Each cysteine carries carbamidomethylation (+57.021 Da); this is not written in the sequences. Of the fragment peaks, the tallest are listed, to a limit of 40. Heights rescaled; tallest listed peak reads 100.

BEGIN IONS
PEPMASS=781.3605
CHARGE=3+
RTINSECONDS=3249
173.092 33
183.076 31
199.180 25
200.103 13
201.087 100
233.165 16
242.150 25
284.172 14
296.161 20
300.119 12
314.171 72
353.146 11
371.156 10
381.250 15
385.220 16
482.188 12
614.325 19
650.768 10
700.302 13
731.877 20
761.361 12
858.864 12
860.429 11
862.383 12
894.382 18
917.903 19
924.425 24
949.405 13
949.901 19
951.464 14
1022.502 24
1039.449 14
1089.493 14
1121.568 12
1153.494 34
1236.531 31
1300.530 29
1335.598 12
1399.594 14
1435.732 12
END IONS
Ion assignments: 284.172 (y2); 385.220 (y3); 614.325 (y5); 761.361 (y6); 924.425 (y7); 1039.449 (y8); 1153.494 (y9); 1300.530 (y10); 650.768 (y10(2+)); 1399.594 (y11); 700.302 (y11(2+)); 858.864 (y14(2+)); 894.382 (y15(2+)); 201.087 (b2); 314.171 (b3); 860.429 (y7-CH4SO); 1089.493 (y9-CH4SO); 1236.531 (y10-CH4SO); 1335.598 (y11-CH4SO); 862.383 (y15-CH4SO(2+)); 949.405 (y16-H2O(2+)); 949.901 (y16-NH3(2+)); 183.076 (b2-H2O); 296.161 (b3-H2O); 173.092 (a2); 200.103 (internal QA); 242.150 (internal IQ)
Rank 1: EALIQASTEVM[Oxidation]NDYM[Oxidation]TQTHK (almost certain, 99%)
Mods: oxidation on M11 and oxidation on M15
Formula: C97H156N26O37S2
Calculated mass: 2341.0566 Da
Share of listed intensity explained: 76%
Cleavages seen: 13 of 19
Apparently also in the isolation window: IFNNM[Oxidation]TAVAATAVATESKTEEK, charge 3, m/z 781.39; its peaks: 951.464 (y8); 1022.502 (y9); 1121.568 (y10); 1435.732 (y14)

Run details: Species: Entamoeba histolytica HM-1:IMSS. The sample: strain: HM-1:IMSS; material: trophozoites; genotype: HA-EhRacM overexpression; treatment: DSP crosslinking; medium: BIS medium; extract: anti-HA co-immunoprecipitation eluate. enzyme=trypsin. The experiment used Orbitrap Fusion Lumos as its mass spectrometer.